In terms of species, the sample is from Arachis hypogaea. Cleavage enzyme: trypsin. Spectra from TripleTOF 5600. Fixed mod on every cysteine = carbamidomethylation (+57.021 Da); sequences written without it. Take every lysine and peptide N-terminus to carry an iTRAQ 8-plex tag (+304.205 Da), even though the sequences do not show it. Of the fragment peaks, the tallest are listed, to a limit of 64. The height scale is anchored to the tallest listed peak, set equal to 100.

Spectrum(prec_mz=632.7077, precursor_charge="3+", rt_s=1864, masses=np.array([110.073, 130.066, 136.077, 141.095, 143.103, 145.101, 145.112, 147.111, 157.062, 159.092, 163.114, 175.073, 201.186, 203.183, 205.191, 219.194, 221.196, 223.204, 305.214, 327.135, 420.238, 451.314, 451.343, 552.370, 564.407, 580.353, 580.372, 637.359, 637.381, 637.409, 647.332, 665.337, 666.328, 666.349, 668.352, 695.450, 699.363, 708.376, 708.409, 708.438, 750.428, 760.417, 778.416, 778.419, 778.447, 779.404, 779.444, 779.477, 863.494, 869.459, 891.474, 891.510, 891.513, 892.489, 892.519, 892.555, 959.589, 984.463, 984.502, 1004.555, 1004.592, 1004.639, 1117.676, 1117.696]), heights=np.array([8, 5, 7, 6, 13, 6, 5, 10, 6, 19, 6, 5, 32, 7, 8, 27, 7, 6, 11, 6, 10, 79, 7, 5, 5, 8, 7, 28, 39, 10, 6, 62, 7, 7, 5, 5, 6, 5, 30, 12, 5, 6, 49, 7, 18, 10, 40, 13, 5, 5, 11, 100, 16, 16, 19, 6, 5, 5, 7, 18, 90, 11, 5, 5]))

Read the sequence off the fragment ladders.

The precursor, m/z 632.7077 with charge state 3+, has neutral mass 1895.101 Da.

The y ladder begins at 19.018 (water plus a proton) and is read from the C-terminus:
y1 451.314: +432.296 = K(+304.21)
y2 580.353: +129.039 = E
y3 637.381: +57.028 = G
y4 708.409: +71.028 = A
y5 779.444: +71.035 = A
Beyond the last y ion, up to the whole peptide (MH+): 1116.66 = a gap (residues unknown)

b fragments, read from the N-terminus, starting with one proton (1.007):
b 665.337: +664.330 = a gap (residues unknown)
b 778.419: +113.082 = L/I
b 891.510: +113.091 = L/I
b 1004.592: +113.082 = L/I
b 1117.676: +113.084 = L/I

What the steps support is [664.330]LLLLAAGEK; they leave the rest open. Read L as L or I.

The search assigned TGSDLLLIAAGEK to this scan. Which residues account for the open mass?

(+304.21)-TGSD weighs 664.333, for the gap of 664.330.
The peptide's calculated mass is 1895.119 Da.

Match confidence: near certain
Assigned peaks:
y1	451.314
y2	580.353
y3	637.381
y4	708.409
y5	779.444
y6	892.555
b4	665.337
b5	778.419
b6	891.510
b7	1004.592
b8	1117.676
y11-H2O^2	708.438
b4-H2O	647.332
b5-H2O	760.417
a5	750.428
tag ion	305.214
b6 M+1	892.519